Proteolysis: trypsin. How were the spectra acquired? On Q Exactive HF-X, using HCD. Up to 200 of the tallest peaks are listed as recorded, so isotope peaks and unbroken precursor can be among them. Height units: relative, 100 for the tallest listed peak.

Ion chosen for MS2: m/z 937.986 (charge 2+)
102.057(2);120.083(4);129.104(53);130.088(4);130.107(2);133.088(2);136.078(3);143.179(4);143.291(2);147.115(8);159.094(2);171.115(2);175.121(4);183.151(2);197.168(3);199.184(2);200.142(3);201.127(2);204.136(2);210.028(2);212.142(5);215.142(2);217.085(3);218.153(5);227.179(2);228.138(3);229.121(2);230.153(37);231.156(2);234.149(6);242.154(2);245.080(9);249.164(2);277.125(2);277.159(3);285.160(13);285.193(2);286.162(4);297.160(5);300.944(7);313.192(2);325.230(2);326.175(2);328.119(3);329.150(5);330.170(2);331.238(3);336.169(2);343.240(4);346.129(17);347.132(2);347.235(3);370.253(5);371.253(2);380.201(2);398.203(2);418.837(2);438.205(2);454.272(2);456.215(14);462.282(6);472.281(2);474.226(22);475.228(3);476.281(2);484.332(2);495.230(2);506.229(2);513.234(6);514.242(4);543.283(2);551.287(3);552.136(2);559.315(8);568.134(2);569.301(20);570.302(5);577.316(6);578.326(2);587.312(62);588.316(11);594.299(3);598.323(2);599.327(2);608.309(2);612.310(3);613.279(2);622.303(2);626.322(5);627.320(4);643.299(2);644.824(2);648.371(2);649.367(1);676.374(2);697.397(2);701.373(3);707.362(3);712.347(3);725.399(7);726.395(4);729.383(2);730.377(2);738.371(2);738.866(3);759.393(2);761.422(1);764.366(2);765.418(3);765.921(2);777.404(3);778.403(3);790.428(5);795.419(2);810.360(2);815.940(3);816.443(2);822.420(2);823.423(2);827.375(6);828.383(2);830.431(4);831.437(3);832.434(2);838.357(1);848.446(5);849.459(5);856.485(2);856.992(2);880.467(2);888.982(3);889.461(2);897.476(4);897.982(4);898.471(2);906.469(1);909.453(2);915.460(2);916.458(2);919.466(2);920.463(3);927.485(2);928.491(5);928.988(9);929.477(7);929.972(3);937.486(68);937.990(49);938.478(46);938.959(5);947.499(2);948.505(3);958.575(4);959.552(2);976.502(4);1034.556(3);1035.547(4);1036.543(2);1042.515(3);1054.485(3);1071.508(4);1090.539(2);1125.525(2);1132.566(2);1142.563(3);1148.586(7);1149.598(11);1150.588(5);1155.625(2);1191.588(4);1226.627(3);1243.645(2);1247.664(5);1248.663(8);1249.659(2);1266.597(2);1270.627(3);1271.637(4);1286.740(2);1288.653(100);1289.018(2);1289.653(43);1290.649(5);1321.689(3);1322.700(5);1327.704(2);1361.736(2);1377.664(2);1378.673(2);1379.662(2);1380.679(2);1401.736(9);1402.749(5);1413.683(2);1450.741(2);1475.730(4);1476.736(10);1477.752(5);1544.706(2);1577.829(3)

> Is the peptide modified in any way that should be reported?
Negative.

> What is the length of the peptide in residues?
16 amino acid residues.

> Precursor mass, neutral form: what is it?
1873.957 Da, i.e. (m/z − 1.00728) × 2.

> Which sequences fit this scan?
DETKIPTNWNVDMLAK
Certainty: firm
Other candidates: none found

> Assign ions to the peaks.
102.057: imm. E, 129.104: y1-H2O, 130.088: y1-NH3, 130.107: y1-H2O 13C, 147.115: y1, 159.094: imm. W, 200.142: y2-H2O, 201.127: y2-NH3, 212.142: internal TK-H2O, 217.085: a2, 218.153: y2, 230.153: internal TK, 231.156: internal TK 13C, 245.080: b2, 325.230: internal TKI-H2O, 328.119: b3-H2O, 329.150: internal NVD, 331.238: y3, 343.240: internal TKI, 346.129: b3, 347.132: b3 13C, 456.215: b4-H2O, 462.282: y4, 472.281: internal ETKI, 474.226: b4, 475.228: b4 13C, 559.315: a5, 569.301: b5-H2O, 570.302: b5-H2O 13C, 577.316: y5, 587.312: b5, 588.316: b5 13C, 613.279: internal PTNWN, 644.824: y11 2+, 676.374: y6, 701.373: y12 2+, 712.347: internal PTNWNV, 765.418: y13 2+, 765.921: y13 2+ 13C, 790.428: y7, 815.940: y14 2+, 816.443: y14 2+ 13C, 880.467: y15 2+, 928.988: prec-H2O 2+, 929.477: prec-NH3 2+, 929.972: prec-NH3 2+ 13C, 976.502: y8, 1090.539: y9, 1191.588: y10, 1270.627: y11-H2O, 1271.637: y11-NH3, 1288.653: y11, 1289.653: y11 13C, 1290.649: y11 13C2, 1401.736: y12, 1402.749: y12 13C, 1413.683: b12, 1544.706: b13